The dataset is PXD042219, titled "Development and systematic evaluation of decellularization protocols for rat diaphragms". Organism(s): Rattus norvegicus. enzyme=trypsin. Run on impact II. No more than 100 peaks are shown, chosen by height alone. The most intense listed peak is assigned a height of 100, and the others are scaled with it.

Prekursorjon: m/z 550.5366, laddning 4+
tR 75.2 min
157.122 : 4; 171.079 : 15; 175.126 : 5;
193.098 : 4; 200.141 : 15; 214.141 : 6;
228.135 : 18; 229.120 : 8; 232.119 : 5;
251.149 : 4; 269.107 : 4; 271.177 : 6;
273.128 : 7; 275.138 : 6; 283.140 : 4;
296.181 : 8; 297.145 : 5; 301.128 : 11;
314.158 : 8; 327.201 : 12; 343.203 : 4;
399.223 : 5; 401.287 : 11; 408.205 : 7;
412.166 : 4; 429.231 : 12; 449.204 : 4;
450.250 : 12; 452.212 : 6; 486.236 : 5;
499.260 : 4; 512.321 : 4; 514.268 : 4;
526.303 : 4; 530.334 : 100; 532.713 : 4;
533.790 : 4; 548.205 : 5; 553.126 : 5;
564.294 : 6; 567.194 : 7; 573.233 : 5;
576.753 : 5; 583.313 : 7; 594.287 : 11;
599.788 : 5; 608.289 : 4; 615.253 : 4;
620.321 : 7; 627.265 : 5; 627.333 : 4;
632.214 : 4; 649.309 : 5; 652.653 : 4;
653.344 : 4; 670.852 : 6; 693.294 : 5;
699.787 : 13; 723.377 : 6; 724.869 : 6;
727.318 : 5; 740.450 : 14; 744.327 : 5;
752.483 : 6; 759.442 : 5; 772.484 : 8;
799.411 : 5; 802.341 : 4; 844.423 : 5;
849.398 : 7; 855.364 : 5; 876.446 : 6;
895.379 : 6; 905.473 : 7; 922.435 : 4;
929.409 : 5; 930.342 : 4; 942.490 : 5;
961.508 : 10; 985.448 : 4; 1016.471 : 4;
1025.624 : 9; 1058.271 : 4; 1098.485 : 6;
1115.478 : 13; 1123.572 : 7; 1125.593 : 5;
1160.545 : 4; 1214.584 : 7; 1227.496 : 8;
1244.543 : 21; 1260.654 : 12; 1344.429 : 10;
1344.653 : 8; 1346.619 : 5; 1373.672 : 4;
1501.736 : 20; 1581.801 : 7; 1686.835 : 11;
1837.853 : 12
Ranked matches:
* NLVWNAGALHYSDEVEIIR 0.99
PTMs: none
Theoretical neutral mass: 2198.1120 Da
Precursor error: +2.4 ppm
Explained intensity: 29%
Bond coverage: 9 of 18
Taxon: Rattus norvegicus
Observed mass: 2198.117 Da
Residues the ladder does not order: N1-L2, G7-H10, S12-V15, I17-R19
Peak identities: 401.287 = y3, 530.334 = y4, 1123.572 = y9, 1501.736 = y13, 1686.835 = y15, 228.135 = b2, 327.201 = b3, 627.333 = b5, 620.321 = b11^2+, 271.177 = y2-NH3, 512.321 = y4-H2O, 942.490 = y8-H2O, 200.141 = a2